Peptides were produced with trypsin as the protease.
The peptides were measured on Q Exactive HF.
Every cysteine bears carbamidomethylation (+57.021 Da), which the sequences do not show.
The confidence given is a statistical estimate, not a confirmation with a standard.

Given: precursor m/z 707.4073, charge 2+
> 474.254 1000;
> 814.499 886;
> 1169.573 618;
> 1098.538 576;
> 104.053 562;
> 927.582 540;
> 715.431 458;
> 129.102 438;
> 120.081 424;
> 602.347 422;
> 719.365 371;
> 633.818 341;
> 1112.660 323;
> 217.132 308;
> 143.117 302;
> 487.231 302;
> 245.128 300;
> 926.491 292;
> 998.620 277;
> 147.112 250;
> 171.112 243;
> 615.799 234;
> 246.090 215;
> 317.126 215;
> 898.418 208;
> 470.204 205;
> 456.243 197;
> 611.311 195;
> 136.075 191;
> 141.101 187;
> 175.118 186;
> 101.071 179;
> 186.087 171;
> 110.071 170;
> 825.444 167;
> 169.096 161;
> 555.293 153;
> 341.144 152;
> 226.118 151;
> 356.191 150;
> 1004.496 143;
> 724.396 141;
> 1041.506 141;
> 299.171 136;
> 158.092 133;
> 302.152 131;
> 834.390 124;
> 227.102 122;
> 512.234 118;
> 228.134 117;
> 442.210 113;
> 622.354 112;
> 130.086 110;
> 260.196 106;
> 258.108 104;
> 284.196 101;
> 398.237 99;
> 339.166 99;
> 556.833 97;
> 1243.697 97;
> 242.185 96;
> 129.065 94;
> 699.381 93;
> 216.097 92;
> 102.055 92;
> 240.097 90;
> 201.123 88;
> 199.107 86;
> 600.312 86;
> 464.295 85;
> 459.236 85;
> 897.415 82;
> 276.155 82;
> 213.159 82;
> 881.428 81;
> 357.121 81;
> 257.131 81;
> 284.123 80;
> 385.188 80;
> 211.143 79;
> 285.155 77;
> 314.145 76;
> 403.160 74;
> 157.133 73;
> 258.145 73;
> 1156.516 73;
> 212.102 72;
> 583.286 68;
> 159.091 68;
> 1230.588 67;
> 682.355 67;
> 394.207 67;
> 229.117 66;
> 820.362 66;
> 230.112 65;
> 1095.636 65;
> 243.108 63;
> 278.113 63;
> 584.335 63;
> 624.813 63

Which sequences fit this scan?
1. GLMNAIVIKPTEK: 0.99

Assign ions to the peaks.
102.055 = immonium E; 104.053 = immonium M; 129.102 = y1-H2O; 130.086 = y1-NH3; 143.117 = a2; 147.112 = y1; 171.112 = b2; 258.145 = y2-H2O; 276.155 = y2; 284.196 = int(AIV); 299.171 = int(NAI); 302.152 = b3; 317.126 = int(MNA); 398.237 = int(NAIV); 456.243 = y4-H2O; 459.236 = a5; 464.295 = y8 2+; 470.204 = b5-NH3; 474.254 = y4; 487.231 = b5; 556.833 = y10 2+; 583.286 = b6-NH3; 584.335 = y5-H2O; 600.312 = b6; 602.347 = y5; 622.354 = y11 2+; 682.355 = b7-NH3; 699.381 = b7; 715.431 = y6; 814.499 = y7; 927.582 = y8; 998.620 = y9; 1095.636 = y10-NH3; 1112.660 = y10; 1243.697 = y11

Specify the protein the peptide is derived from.
Ornithine aminotransferase (LOC116303457, A0A6P8IRH7, Actinia tenebrosa), residues 368 to 380; the same sequence is also encoded elsewhere (other genes: 1).

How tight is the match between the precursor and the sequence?
The error is -4.3 ppm, given a calculated m/z of 707.4103.

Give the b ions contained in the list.
b2, b3, b5, b6 and b7.

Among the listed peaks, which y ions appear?
y1, y2, y4, y5, y6, y7, y8, y9, y10 and y11.